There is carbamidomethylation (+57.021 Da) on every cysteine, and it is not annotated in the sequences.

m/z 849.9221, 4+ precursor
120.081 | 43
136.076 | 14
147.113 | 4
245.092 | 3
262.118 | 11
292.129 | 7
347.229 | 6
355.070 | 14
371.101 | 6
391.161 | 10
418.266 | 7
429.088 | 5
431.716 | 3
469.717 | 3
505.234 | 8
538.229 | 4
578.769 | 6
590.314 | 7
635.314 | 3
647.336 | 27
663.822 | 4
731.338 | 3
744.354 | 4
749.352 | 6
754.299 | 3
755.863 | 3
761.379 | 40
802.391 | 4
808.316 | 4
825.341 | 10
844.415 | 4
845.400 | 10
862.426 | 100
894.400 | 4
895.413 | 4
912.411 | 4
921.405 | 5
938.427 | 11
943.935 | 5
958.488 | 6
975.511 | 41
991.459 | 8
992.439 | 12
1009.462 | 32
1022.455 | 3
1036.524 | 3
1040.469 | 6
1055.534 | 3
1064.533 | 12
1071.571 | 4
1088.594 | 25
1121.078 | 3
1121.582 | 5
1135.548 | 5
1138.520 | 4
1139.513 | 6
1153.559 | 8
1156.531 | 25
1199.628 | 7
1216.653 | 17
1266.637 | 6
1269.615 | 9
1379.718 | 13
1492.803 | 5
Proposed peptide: FNEFSEALAFLGTTTQM[+15.9949]LYQLITNGGDASLK
How sure: 0.99
Monoisotopic mass: 3395.6595 Da
Precursor error: -0.1 ppm
Intensity explained: 83%
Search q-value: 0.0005
Source protein: Chromosome condensation protein dpy-27 (dpy-27, P48996)
Position in protein: 1183-1213
Explained peaks:
120.081  immonium F
136.076  immonium Y
147.113  y(1)
245.092  b(2)-NH3
262.118  b(2)
292.129  YQ internal
347.229  y(3)
391.161  b(3)
418.266  y(4)
431.716  y(9)²⁺
538.229  b(4)
590.314  y(6)
647.336  y(7)
744.354  y(8)-NH3
754.299  b(6)
761.379  y(8)
808.316  b(7)-NH3
825.341  b(7)
844.415  y(9)-H2O
845.400  y(9)-NH3
862.426  y(9)
921.405  b(8)-NH3
938.427  b(8)
958.488  y(10)-NH3
975.511  y(10)
991.459  b(9)-H2O
992.439  b(9)-NH3
1009.462  b(9)
1055.534  y(20)-H2O²⁺
1064.533  y(20)²⁺
1071.571  y(11)-NH3
1088.594  y(11)
1121.078  y(21)²⁺
1121.582  y(21)²⁺ iso1
1138.520  b(10)-H2O
1139.513  b(10)-NH3
1156.531  b(10)
1199.628  y(12)-NH3
1216.653  y(12)
1269.615  b(11)
1379.718  y(13)
1492.803  y(14)

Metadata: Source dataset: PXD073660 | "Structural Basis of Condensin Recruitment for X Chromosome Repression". Organism of origin: Caenorhabditis elegans. Peptides were produced with trypsin as the protease. The mass spectrometer used for acquisition was Orbitrap Ascend.